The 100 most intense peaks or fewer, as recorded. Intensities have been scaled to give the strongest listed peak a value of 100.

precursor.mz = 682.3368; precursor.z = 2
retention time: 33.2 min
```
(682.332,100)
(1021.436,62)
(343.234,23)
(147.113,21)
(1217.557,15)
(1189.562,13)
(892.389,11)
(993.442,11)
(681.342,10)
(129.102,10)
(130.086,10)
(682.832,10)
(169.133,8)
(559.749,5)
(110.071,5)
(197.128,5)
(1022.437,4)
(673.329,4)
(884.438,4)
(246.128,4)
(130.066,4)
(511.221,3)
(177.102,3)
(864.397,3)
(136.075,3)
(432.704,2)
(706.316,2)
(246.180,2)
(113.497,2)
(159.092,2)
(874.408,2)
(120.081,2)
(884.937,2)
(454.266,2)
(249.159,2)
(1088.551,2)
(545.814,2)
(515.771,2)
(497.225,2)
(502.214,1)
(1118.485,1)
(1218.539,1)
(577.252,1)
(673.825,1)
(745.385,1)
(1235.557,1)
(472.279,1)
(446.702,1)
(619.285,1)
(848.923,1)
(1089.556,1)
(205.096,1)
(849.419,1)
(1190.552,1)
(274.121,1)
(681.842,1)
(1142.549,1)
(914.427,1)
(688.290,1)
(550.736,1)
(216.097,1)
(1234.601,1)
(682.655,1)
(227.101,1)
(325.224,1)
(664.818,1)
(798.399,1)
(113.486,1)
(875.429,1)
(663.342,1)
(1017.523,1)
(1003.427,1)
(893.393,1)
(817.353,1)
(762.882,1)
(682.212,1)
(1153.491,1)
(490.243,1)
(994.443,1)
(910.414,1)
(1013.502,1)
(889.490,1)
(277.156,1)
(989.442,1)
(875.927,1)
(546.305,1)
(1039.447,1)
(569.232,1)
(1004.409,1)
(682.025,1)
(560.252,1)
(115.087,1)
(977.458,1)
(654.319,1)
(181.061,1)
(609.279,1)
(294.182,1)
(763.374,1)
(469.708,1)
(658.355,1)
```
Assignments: 120.081: immonium F, 129.102: y1-H2O, 130.086: y1-NH3, 147.113: y1, 159.092: immonium W, 169.133: int. PV-CO, 177.102: a2, 197.128: int. PV, 205.096: b2, 227.101: int. EP, 246.180: y2, 274.121: int. SW, 325.224: y3-H2O, 343.234: y3, 446.702: b7^2+, 454.266: y4-H2O, 472.279: y4, 490.243: b4, 502.214: b8-H2O^2+, 511.221: b8^2+, 515.771: y8^2+, 550.736: b9-H2O^2+, 559.749: b9^2+, 560.252: b9^2+ isotope, 609.279: b10^2+, 619.285: b5, 658.355: y5, 673.329: prec-H2O^2+, 673.825: prec-H2O^2+ isotope, 682.332: prec^2+, 682.832: prec^2+ isotope, 706.316: b6, 745.385: y6, 864.397: a7, 892.389: b7, 893.393: b7 isotope, 993.442: a8, 994.443: a8 isotope, 1003.427: b8-H2O, 1004.409: b8-NH3, 1013.502: y8-NH3, 1021.436: b8, 1022.437: b8 isotope, 1118.485: b9, 1142.549: y9-NH3, 1189.562: a10, 1217.557: b10
Best candidate: GFERESWEPVK
Posterior probability: 99%
Not ruled out: none
Mods: none
Theoretical neutral mass: 1362.6568 Da
Observed mass: 1362.659 Da
Order not shown by the fragments: G1-F2

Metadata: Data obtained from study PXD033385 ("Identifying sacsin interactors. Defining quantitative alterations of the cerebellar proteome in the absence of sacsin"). Species in the dataset: Homo sapiens and Mus musculus. Sample conditions: strain: C57BL/6; material: cerebellum; genotype: wild type; extract: whole tissue lysate (8 M urea); method: Orbitrap Exploris 480. Proteolytic enzyme: trypsin. MS/MS fragmentation: HCD.